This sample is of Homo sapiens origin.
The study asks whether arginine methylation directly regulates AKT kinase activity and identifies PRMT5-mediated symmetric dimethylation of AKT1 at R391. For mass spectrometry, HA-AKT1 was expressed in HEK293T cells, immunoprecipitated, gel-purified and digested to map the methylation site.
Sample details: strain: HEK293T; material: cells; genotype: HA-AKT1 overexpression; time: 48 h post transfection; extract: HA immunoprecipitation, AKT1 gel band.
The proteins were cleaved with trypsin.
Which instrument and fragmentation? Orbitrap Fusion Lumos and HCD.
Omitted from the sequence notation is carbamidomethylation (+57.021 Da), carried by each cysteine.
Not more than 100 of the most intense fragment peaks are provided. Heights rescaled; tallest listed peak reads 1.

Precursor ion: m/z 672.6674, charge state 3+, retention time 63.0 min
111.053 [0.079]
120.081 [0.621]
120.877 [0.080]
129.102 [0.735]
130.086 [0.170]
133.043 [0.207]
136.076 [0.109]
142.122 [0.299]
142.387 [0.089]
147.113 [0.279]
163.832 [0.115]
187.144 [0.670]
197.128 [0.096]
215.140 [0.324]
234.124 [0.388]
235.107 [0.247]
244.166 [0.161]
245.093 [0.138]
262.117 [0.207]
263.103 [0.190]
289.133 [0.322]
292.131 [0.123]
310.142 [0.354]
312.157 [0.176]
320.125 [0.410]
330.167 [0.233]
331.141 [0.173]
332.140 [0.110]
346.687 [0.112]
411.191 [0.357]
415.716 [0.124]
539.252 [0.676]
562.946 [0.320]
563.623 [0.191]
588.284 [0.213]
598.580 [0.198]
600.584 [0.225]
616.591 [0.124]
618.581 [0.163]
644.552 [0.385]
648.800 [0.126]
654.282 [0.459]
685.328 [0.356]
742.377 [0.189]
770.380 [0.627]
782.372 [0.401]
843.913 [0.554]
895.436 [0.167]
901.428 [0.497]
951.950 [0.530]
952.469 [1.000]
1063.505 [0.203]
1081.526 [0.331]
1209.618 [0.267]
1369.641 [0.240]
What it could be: {"ITDFGLCKEGIKDGATM(diox)K": "90%"}
Modified residues: dioxidation on M17
Precursor error: +5.0 ppm
Cleavages seen: 14 of 17
Identified fragments: 952.469: y_9 | 129.102: y_1-H2O | 539.252: y_5 | 187.144: a_2 | 770.380: y_14++ | 120.081: F immonium | 843.913: y_15++ | 951.950: y_17++ | 901.428: y_16++ | 654.282: y_6 | 320.125: int DFG | 782.372: y_7 | 411.191: y_3 | 685.328: y_12++ | 310.142: y_2 | 1081.526: y_10 | 215.140: b_2 | 289.133: int CK | 562.946: y_15+++ | 147.113: y_1 | 1209.618: y_11 | 235.107: int DF-CO | 1369.641: y_12 | 330.167: b_3 | 133.043: C(cam) immonium | 1063.505: y_10-H2O | 263.103: int DF | 312.157: b_3-H2O | 331.141: int GLC | 130.086: y_1-NH3 | 292.131: y_2-H2O | 197.128: b_2-H2O